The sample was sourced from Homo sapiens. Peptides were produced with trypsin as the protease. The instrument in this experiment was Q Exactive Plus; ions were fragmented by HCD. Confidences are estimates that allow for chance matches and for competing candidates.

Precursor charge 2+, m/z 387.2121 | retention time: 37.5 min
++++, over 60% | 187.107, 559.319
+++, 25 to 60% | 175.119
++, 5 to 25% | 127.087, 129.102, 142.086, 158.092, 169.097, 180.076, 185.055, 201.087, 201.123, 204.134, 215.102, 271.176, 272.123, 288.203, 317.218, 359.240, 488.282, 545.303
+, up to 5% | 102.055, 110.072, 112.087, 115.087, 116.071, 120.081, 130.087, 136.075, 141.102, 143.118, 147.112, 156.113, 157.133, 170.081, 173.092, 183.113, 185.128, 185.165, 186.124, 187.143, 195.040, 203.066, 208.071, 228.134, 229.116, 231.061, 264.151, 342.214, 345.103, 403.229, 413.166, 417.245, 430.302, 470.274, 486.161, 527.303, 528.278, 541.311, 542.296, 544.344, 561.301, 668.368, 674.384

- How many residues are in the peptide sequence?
  Its length is 7 residues.

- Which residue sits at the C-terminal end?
  R, that is, arginine.

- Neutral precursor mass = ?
  Evaluating 2 × (m/z − 1.00728) gives 772.410 Da.

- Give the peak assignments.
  {"175.119": "y1", "288.203": "y2", "359.240": "y3", "488.282": "y4", "559.319": "y5", "215.102": "b2", "158.092": "y1-NH3", "271.176": "y2-NH3", "342.214": "y3-NH3", "470.274": "y4-H2O", "541.311": "y5-H2O", "542.296": "y5-NH3", "187.107": "a2", "157.133": "AL-CO internal", "173.092": "AE-CO internal", "185.128": "AL internal", "201.087": "AE internal", "272.123": "AEA internal", "102.055": "imm(E)", "112.087": "imm(R-NH3)"}

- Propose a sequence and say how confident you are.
  * DVAEALR (confidence 99%)

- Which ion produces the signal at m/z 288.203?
  Identity of m/z 288.203: y2 - the last 2 residues (LR), charge 1+.

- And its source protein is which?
  Ran-binding protein 17 (RANBP17, Q9H2T7), residues 1068 to 1074; the same sequence is also encoded elsewhere (other genes: 1).

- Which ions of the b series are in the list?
  b2.

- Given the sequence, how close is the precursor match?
  The calculated m/z comes out at 387.2112, for an error of +2.2 ppm.